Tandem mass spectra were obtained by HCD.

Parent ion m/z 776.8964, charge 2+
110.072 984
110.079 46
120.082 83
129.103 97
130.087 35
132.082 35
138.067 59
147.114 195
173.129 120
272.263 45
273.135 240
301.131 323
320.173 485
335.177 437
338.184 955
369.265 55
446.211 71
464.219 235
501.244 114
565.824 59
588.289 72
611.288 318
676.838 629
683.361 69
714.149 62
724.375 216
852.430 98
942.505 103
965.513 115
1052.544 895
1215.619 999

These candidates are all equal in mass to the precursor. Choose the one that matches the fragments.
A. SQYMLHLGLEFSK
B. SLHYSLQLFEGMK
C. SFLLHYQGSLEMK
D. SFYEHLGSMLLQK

Candidate B: SLHYSLQLFEGMK.

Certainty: confident
Labelled peaks: y10 at 1215.619, Imm-H at 110.072, b3 at 338.184, y9 at 1052.544, y11++ at 676.838, b3-H2O at 320.173, y3 at 335.177, internal-HY at 301.131, y5 at 611.288, internal-HY-CO at 273.135, y4 at 464.219, y6 at 724.375, y1 at 147.114, a2 at 173.129, y8 at 965.513, b4 at 501.244, b8 at 942.505, y7 at 852.430, y1-H2O at 129.103, Imm-F at 120.082, y4-H2O at 446.211, b6-H2O at 683.361, y1-NH3 at 130.087